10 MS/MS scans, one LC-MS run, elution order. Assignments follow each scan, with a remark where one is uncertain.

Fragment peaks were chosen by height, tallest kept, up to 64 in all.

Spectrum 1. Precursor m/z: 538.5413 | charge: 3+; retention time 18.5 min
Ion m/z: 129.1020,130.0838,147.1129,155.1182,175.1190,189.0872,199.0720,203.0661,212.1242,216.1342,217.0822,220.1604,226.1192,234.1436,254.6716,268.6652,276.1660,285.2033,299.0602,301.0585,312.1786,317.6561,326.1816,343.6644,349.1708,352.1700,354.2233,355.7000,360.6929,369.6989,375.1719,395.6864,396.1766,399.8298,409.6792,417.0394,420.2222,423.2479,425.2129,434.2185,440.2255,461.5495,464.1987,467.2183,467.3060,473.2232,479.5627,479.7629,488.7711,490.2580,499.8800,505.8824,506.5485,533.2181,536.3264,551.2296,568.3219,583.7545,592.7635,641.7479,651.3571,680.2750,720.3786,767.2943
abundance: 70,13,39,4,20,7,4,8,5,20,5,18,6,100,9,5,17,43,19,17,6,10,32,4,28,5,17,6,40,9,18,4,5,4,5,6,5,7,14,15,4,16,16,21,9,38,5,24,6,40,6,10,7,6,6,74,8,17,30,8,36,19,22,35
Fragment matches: 147.1129 = y1, 234.1436 = y2, 349.1708 = y3, 464.1987 = y4, 551.2296 = y5, 680.2750 = y6, 285.2033 = b2, 129.1020 = y1-H2O, 130.0838 = y1-NH3, 216.1342 = y2-H2O, 533.2181 = y5-H2O, 354.2233 = b3-H3PO4, 467.3060 = b4-H3PO4, 317.6561 = b5-H3PO4^2, 375.1719 = b6-H3PO4^2, 641.7479 = b11-H3PO4^2, 505.8824 = parent-H3PO4^3, 189.0872 = int. SE-CO, 199.0720 = int. SE-H2O, 203.0661 = int. DS, 217.0822 = int. SE
Potential peptides:
#1 RKS[+79.9663]LS[+79.9663]DSESDDSK	99%
Order taken from the database: R1-K2, S3-S7

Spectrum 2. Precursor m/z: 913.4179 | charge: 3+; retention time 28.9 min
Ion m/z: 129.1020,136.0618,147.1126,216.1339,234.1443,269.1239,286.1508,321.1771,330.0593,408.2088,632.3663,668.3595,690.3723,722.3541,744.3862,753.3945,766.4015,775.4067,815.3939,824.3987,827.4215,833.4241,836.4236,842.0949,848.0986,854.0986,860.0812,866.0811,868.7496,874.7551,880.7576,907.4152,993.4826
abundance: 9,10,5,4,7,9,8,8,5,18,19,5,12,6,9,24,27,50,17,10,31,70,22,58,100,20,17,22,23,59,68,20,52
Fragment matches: 147.1126 = y1, 234.1443 = y2, 321.1771 = y3, 408.2088 = y4, 993.4826 = y11, 286.1508 = b2, 129.1020 = y1-H2O, 216.1339 = y2-H2O, 269.1239 = b2-NH3, 690.3723 = b12-H3PO4^2, 824.3987 = b14-H3PO4^2, 880.7576 = parent-H3PO4^3, 907.4152 = parent-H2O^3
Potential peptides:
#1 ERPVQS[+79.9663]LKTSRDTS[+79.9663]PSSGSAVSSSK	40%
#2 ERPVQSLKTS[+79.9663]RDTS[+79.9663]PSSGSAVSSSK	25%
#3 ERPVQSLKT[+79.9663]SRDTS[+79.9663]PSSGSAVSSSK	10%
Same sequence; the site is what is uncertain.

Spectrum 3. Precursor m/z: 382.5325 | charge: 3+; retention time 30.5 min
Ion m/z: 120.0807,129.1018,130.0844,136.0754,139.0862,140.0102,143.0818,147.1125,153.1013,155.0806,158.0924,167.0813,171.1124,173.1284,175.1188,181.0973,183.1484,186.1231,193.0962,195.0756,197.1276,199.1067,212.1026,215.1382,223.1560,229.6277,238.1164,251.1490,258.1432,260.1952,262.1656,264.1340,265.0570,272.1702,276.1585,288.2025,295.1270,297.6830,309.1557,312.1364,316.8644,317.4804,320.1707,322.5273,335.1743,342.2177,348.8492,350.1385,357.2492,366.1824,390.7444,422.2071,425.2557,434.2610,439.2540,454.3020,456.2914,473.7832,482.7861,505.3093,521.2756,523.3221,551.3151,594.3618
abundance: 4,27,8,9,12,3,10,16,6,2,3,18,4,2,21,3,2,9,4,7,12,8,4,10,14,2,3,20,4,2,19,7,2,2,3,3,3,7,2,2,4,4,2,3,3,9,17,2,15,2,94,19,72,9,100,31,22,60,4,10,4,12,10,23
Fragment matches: 175.1188 = y1, 288.2025 = y2, 456.2914 = y4, 342.2177 = y6^2, 390.7444 = y7^2, 348.8492 = y9^3, 199.1067 = b2, 158.0924 = y1-NH3, 425.2557 = y8-H3PO4^2, 473.7832 = y9-H3PO4^2, 181.0973 = b2-H2O, 171.1124 = a2
Potential peptides:
#1 TPS[+79.9663]PARPALR	95%
Order taken from the database: A5-R6, P7-A8

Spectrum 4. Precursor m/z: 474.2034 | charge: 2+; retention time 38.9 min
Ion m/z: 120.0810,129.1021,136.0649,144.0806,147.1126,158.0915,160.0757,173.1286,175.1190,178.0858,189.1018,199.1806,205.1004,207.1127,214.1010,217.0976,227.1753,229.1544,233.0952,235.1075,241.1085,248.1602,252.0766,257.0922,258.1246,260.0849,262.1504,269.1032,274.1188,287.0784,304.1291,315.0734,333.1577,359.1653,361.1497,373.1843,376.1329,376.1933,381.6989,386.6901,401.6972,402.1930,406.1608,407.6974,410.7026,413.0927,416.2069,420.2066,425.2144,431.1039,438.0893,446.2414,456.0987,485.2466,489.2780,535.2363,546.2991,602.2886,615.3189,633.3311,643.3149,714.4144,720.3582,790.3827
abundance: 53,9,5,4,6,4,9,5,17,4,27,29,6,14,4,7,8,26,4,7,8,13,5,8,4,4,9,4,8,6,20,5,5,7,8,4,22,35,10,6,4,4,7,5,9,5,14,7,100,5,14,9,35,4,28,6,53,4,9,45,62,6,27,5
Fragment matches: 175.1190 = y1, 262.1504 = y2, 376.1933 = y3, 489.2780 = y4, 546.2991 = y5, 633.3311 = y6, 315.0734 = b2, 158.0915 = y1-NH3, 359.1653 = y3-NH3, 615.3189 = y6-H2O, 381.6989 = y7-H2O^2, 217.0976 = b2-H3PO4, 304.1291 = b3-H3PO4, 361.1497 = b4-H3PO4, 287.0784 = a2, 425.2144 = parent-H3PO4^2, 207.1127 = int. FS-CO, 235.1075 = int. FS, 120.0810 = Imm-F
Potential peptides:
#1 S[+79.9663]FSGLNSR	99%
Order taken from the database: S1-F2

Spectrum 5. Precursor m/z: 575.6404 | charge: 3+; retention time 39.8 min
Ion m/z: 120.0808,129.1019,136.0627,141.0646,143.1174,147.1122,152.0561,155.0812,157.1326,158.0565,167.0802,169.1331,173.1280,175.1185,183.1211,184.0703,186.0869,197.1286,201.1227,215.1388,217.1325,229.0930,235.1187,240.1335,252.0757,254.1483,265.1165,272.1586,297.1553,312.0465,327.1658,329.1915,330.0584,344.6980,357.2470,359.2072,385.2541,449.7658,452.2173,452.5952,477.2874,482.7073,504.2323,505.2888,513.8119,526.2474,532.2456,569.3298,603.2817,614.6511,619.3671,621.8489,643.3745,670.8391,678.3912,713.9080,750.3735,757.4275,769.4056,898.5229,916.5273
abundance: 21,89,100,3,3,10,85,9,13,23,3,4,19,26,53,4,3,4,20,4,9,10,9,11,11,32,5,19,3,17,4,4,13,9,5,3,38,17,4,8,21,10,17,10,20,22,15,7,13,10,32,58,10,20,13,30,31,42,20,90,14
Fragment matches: 175.1185 = y1, 385.2541 = y3, 619.3671 = y5, 201.1227 = b2, 272.1586 = b3, 670.8391 = b12^2, 505.2888 = y4-NH3, 344.6980 = y6-H3PO4^2, 898.5229 = y8-H3PO4, 449.7658 = y8-H3PO4^2, 513.8119 = y9-H3PO4^2, 678.3912 = y12-H3PO4^2, 713.9080 = y13-H3PO4^2, 757.4275 = y14-H3PO4^2, 254.1483 = b3-H2O, 621.8489 = b12-H3PO4^2, 173.1280 = a2, 235.1187 = int. PH
Potential peptides:
#1 ISAISEKPLS[+79.9663]PHPIR	99%
Order taken from the database: I1-S2, I4-S10, P11-H12, P13-I14

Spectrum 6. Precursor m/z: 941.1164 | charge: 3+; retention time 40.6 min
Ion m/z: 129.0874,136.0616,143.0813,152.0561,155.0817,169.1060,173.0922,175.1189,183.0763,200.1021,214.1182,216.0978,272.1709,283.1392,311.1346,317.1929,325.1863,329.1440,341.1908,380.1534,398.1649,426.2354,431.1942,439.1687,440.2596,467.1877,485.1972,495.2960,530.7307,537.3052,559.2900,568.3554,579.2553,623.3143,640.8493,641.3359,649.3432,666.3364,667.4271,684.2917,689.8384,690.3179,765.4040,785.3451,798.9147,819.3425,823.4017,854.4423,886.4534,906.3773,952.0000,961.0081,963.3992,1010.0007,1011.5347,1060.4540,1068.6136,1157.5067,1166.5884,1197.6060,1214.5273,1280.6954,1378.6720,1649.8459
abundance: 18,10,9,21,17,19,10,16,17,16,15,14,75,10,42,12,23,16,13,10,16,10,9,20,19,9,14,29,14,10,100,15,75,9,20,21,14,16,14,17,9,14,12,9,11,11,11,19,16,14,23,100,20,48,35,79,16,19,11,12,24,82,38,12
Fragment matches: 175.1189 = y1, 272.1709 = y2, 439.1687 = y3, 666.3364 = y5, 765.4040 = y6, 1166.5884 = y10, 1378.6720 = y12, 689.8384 = y12^2, 1010.0007 = y18^2, 329.1440 = b3, 341.1908 = y3-H3PO4, 440.2596 = y4-H3PO4, 568.3554 = y5-H3PO4, 667.4271 = y6-H3PO4, 1068.6136 = y10-H3PO4, 1280.6954 = y12-H3PO4, 640.8493 = y12-H3PO4^2, 798.9147 = y15-H3PO4^2, 961.0081 = y18-H3PO4^2, 1011.5347 = y19-H3PO4^2, 183.0763 = b2-H2O, 311.1346 = b3-H2O, 398.1649 = b4-H2O, 485.1972 = b5-H2O, 684.2917 = b7-H2O, 785.3451 = b8-H2O, 173.0922 = a2, 200.1021 = int. AQ, 216.0978 = int. QS, 325.1863 = int. PVQ, 426.2354 = int. TPVQ
Potential peptides:
#1 EAQSSQATPVQTSQPDSSNIVKVS[+79.9663]PR	90%
Order taken from the database: E1-Q3, S4-T8, P9-Q14, P15-D16, S17-I20, K22-V23

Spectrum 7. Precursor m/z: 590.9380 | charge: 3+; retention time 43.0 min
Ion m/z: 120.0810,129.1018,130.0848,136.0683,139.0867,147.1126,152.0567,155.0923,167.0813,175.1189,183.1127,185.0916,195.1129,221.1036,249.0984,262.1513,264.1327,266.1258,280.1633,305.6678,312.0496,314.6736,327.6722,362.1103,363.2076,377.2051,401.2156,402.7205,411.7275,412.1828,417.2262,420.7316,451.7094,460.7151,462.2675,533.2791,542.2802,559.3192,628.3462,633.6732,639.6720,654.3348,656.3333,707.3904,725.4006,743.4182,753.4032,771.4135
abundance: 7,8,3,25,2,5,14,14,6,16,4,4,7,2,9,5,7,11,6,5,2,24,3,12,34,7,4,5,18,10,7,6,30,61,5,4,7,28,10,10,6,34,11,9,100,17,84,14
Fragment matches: 175.1189 = y1, 262.1513 = y2, 462.2675 = y4, 559.3192 = y5, 280.1633 = y5^2, 460.7151 = y8^2, 417.2262 = b3, 628.3462 = y6-H3PO4, 314.6736 = y6-H3PO4^2, 725.4006 = y7-H3PO4, 411.7275 = y8-H3PO4^2, 451.7094 = y8-H2O^2, 654.3348 = b6-H3PO4, 327.6722 = b6-H3PO4^2, 753.4032 = b7-H3PO4, 377.2051 = b7-H3PO4^2, 167.0813 = int. PS-H2O, 185.0916 = int. PS, 195.1129 = int. PP, 362.1103 = int. PPS[+79.9663]
Potential peptides:
#1 YPRPAS[+79.9663]VPPS[+79.9663]PSLSR	99%
Order taken from the database: Y1-R3, P4-V7, P8-S10, S12-L13

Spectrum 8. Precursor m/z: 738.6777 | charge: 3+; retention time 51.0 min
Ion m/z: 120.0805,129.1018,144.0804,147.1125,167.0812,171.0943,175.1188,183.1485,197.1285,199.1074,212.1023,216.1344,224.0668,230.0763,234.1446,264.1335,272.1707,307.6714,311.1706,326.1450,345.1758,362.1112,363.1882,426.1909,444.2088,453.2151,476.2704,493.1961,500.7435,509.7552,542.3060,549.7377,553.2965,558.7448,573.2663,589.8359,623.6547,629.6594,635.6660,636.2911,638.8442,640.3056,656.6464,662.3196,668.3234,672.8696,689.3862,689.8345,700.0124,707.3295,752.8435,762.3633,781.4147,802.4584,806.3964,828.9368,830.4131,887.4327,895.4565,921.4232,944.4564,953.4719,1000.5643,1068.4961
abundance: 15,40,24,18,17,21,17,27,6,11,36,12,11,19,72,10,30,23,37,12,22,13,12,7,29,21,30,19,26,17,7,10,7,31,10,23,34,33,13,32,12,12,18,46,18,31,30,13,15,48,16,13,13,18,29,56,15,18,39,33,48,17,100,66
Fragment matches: 147.1125 = y1, 234.1446 = y2, 363.1882 = y3, 476.2704 = y4, 689.3862 = y6, 802.4584 = y7, 1000.5643 = y9, 129.1018 = y1-H2O, 216.1344 = y2-H2O, 345.1758 = y3-H2O, 542.3060 = y10-H3PO4^2, 558.7448 = b10-H3PO4^2, 183.1485 = a2, 326.1450 = int. PNN
Potential peptides:
#1 LPNNS[+79.9663]SRPST[+79.9663]PTINVLESK	35%
#2 LPNNSSRPS[+79.9663]T[+79.9663]PTINVLESK	30%
#3 LPNNSS[+79.9663]RPST[+79.9663]PTINVLESK	25%
Same sequence; the site is what is uncertain.

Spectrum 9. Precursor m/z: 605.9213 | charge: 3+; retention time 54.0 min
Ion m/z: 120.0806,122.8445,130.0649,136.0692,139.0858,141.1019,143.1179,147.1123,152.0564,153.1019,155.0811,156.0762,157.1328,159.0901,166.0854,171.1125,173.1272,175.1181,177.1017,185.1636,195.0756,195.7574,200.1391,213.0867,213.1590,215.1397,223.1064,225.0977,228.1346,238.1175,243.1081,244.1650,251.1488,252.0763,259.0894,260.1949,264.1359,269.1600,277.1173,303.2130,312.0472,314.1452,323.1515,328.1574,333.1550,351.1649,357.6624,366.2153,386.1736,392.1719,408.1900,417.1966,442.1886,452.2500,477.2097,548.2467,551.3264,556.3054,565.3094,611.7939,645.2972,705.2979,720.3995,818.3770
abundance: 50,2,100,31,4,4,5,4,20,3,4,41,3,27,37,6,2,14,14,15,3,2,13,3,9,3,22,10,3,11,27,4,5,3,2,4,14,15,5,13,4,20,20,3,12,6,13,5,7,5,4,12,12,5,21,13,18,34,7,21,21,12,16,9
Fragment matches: 156.0762 = y1, 243.1081 = y2, 314.1452 = y3, 477.2097 = y4, 548.2467 = y5, 645.2972 = y6, 323.1515 = y6^2, 200.1391 = b2, 705.2979 = b7, 818.3770 = b8, 225.0977 = y2-H2O, 357.6624 = y7-H3PO4^2, 269.1600 = b3-H3PO4, 366.2153 = b4-H3PO4, 720.3995 = b8-H3PO4, 452.2500 = int. PPSGL, 159.0901 = Imm-W
Potential peptides:
#1 KAS[+79.9663]PPSGLWS[+79.9663]PAYASH	95%
Order taken from the database: K1-A2, S3-G7, W9-S10

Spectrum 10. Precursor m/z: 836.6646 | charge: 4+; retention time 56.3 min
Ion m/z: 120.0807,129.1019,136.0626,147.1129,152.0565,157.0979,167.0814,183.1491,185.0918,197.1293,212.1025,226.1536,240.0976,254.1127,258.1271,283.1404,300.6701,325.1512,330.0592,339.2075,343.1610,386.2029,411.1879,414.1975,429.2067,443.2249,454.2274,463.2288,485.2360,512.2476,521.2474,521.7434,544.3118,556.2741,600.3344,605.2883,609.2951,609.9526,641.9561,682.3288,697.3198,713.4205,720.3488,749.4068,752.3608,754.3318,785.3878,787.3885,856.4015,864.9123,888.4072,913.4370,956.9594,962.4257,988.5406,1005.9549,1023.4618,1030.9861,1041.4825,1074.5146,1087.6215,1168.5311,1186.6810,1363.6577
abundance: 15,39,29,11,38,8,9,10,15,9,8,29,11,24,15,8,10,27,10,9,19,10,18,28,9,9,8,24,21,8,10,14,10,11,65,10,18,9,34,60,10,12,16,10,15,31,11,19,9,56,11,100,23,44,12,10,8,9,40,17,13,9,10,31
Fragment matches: 720.3488 = y6, 429.2067 = y7^2, 1041.4825 = y9, 521.2474 = y9^2, 1363.6577 = y12, 682.3288 = y12^2, 962.4257 = y17^2, 641.9561 = y17^3, 1005.9549 = y18^2, 749.4068 = b7, 1087.6215 = b11, 544.3118 = b11^2, 1186.6810 = b12, 1023.4618 = y9-H2O, 512.2476 = y9-H2O^2, 752.3608 = y14-H3PO4^2, 864.9123 = y16-H3PO4^2, 913.4370 = y17-H3PO4^2, 956.9594 = y18-H3PO4^2, 183.1491 = a2, 157.0979 = int. SP-CO, 167.0814 = int. SP-H2O, 185.0918 = int. SP, 226.1536 = int. PK, 386.2029 = int. GLQS, 411.1879 = int. PPTD, 120.0807 = Imm-F
Potential peptides:
#1 LPKPPTDPLGAVFSPPQAS[+79.9663]PPQPSHGLQSC[+57.0215]R	90%
Order taken from the database: L1-D7, P8-A11, P15-S19, P20-Q22, P23-S24, G26-R31

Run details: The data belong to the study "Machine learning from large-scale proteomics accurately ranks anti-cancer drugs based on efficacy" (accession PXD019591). Species: Homo sapiens. Sample details: material: cancer cell line. Protease used: trypsin. These spectra were measured on Q Exactive Plus.